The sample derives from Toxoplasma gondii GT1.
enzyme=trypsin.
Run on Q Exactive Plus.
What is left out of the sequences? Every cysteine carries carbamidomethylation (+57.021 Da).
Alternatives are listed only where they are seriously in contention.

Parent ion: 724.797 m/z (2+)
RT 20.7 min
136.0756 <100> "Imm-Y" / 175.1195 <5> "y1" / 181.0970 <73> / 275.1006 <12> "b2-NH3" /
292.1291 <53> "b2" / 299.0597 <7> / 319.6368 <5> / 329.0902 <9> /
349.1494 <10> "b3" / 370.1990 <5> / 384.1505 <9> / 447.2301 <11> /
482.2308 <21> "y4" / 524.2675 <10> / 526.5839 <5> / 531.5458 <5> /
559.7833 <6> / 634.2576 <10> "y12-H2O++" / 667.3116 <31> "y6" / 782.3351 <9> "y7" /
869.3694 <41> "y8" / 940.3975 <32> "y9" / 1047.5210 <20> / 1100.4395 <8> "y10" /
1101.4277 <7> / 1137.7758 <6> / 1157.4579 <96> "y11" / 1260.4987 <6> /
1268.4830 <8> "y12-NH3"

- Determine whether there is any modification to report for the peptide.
  No, none.

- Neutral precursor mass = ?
  1447.579 Da, the result of (m/z minus 1.00728) times 2.

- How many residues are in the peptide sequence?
  Residue count: 13.

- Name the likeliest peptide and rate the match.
  YQGCASDNAGSYR [0.99]

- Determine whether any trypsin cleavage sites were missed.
  None present.

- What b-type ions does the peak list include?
  b2 and b3.

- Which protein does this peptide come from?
  Microneme protein MIC7 (TGGT1_261780, S7W715), residues 249 to 261.

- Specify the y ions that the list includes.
  y1, y4, y6, y7, y8, y9, y10 and y11.